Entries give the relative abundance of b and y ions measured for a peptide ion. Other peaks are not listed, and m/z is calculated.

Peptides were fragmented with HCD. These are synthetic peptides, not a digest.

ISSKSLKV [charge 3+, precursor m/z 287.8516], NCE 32
(118.086, 0.590) y1
(201.123, 0.160) b2
(246.181, 1.000) y2
(287.700, 0.070) y5++
(331.216, 0.110) y6++
(359.265, 0.110) y3
(374.732, 0.050) y7++
(416.250, 0.190) b4
(446.297, 0.460) y4
(503.282, 0.210) b5
(574.392, 0.230) y5
(661.424, 0.100) y6

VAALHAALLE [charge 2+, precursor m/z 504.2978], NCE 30
(148.060, 0.710) y1
(171.113, 0.250) b2
(242.150, 0.130) b3
(261.145, 0.350) y2
(317.687, 0.070) b7++
(454.764, 0.130) y9++
(563.330, 0.140) b6
(634.367, 0.530) b7
(747.451, 1.000) b8
(860.535, 0.180) b9
(908.520, 0.090) y9

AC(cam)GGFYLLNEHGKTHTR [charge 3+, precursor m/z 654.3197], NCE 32
(175.119, 0.240) y1
(232.075, 0.270) b2
(276.167, 0.050) y2
(289.096, 0.030) b3
(346.118, 0.040) b4
(413.226, 0.070) y3
(418.728, 0.090) y7++
(483.249, 0.040) y8++
(493.186, 0.020) b5
(514.273, 0.110) y4
(540.271, 0.150) y9++
(596.813, 0.290) y10++
(642.368, 0.040) y5
(653.355, 0.330) y11++
(699.390, 0.220) y6
(734.886, 0.470) y12++
(808.421, 0.120) y13++
(836.449, 0.230) y7
(836.931, 0.220) y14++
(865.442, 1.000) y15++
(945.457, 0.040) y16++
(965.491, 0.110) y8
(1079.534, 0.240) y9
(1192.618, 0.150) y10
(1305.702, 0.040) y11

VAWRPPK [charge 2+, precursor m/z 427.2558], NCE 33
(147.113, 0.070) y1
(171.113, 0.190) b2
(244.166, 0.090) y2
(249.163, 0.020) y4++
(257.150, 0.020) b4++
(305.677, 0.050) b5++
(341.218, 0.240) y3
(342.203, 0.090) y5++
(377.722, 0.170) y6++
(497.319, 0.210) y4
(513.293, 0.070) b4
(610.346, 0.020) b5
(683.399, 0.970) y5
(754.436, 1.000) y6

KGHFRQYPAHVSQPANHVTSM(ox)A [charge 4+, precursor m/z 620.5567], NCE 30
(186.124, 0.111) b2
(237.090, 0.222) y2
(324.122, 0.167) y3
(408.212, 0.222) b10+++
(425.170, 0.111) y4
(441.235, 0.111) b11+++
(459.241, 0.111) b7++
(470.251, 0.278) b4
(472.219, 0.222) y9++
(512.932, 0.556) b13+++
(543.286, 0.222) b9++
(545.283, 0.056) b14+++
(606.976, 0.111) b16+++
(611.815, 1.000) b10++
(652.663, 0.500) b17+++
(661.349, 0.333) b11++
(685.685, 0.333) b18+++
(704.865, 0.333) b12++
(719.368, 0.444) b19+++
(748.379, 0.444) b20+++
(768.895, 0.556) b13++
(784.375, 0.111) y21+++
(797.391, 0.278) b21+++
(909.961, 0.333) b16++
(943.430, 0.389) y9
(978.490, 0.111) b17++

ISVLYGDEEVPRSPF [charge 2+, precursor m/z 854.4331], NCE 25
(201.123, 0.050) b2
(263.139, 0.090) y2
(300.192, 0.270) b3
(350.171, 0.030) y3
(413.276, 0.130) b4
(506.272, 0.040) y4
(576.339, 0.060) b5
(603.325, 1.000) y5
(648.299, 0.030) y11++
(702.393, 0.120) y6
(704.841, 0.090) y12++
(723.367, 0.020) b13++
(748.388, 0.020) b7
(754.375, 0.030) y13++
(831.436, 0.120) y7
(877.430, 0.020) b8
(960.479, 0.110) y8
(1006.473, 0.080) b9
(1075.505, 0.110) y9
(1105.541, 0.100) b10
(1132.527, 0.630) y10
(1295.590, 0.450) y11
(1358.695, 0.020) b12
(1408.674, 0.130) y12
(1445.727, 0.040) b13
(1507.743, 0.010) y13

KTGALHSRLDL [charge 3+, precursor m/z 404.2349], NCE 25
(132.102, 0.036) y1
(304.679, 0.107) b6++
(370.706, 0.286) y6++
(427.248, 0.071) y7++
(462.767, 0.036) y8++
(471.293, 0.071) b5
(491.277, 0.286) y9++
(541.801, 1.000) y10++
(603.346, 0.250) y5
(740.405, 0.071) y6

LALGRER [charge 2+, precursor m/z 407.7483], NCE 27
(175.119, 1.000) y1
(185.128, 0.560) b2
(298.213, 0.050) b3
(304.162, 0.050) y2
(315.688, 0.390) y5++
(351.206, 0.500) y6++
(511.335, 0.130) b5
(517.284, 0.190) y4
(630.368, 0.370) y5
(640.378, 0.660) b6
(701.405, 0.220) y6

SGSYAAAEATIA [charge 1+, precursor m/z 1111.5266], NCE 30
(466.193, 0.403) b5
(537.230, 0.944) b6
(608.267, 0.833) b7
(737.310, 1.000) b8
(808.347, 0.361) b9
(909.395, 0.208) b10

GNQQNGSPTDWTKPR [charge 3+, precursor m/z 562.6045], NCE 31
(172.072, 0.200) b2
(175.119, 0.120) y1
(272.172, 0.230) y2
(300.130, 0.160) b3
(344.200, 0.090) y5++
(400.267, 0.050) y3
(401.714, 0.040) y6++
(428.189, 0.020) b4
(452.238, 0.070) y7++
(500.764, 1.000) y8++
(544.280, 0.190) y9++
(572.791, 0.420) y10++
(629.812, 0.400) y11++
(687.394, 0.160) y5
(693.842, 0.130) y12++
(757.871, 0.040) y13++
(802.421, 0.110) y6
(903.468, 0.060) y7
(1000.521, 0.250) y8
(1087.553, 0.020) y9
(1144.575, 0.030) y10

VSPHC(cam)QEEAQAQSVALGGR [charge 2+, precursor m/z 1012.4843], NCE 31
(289.162, 0.080) y3
(402.246, 0.050) y4
(421.219, 0.070) b4
(473.283, 0.130) y5
(572.352, 0.020) y6
(581.250, 0.030) b5
(659.383, 0.080) y7
(787.442, 0.070) y8
(802.378, 0.020) y15++
(838.351, 0.020) b7
(858.479, 0.090) y9
(870.908, 0.260) y16++
(919.434, 1.000) y17++
(962.950, 0.090) y18++
(967.394, 0.030) b8
(986.538, 0.100) y10
(1057.575, 0.130) y11
(1166.490, 0.030) b10
(1186.617, 0.130) y12
(1315.660, 0.110) y13
(1365.585, 0.020) b12
(1443.719, 0.120) y14
(1603.749, 0.180) y15
(1740.808, 0.050) y16

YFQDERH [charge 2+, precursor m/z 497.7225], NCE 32
(156.077, 0.180) y1
(311.139, 0.130) b2
(312.178, 0.090) y2
(342.657, 0.050) y5++
(416.191, 0.280) y6++
(439.198, 0.030) b3
(441.220, 0.510) y3
(556.247, 0.440) y4
(684.306, 1.000) y5
(831.374, 0.450) y6
(839.368, 0.060) b6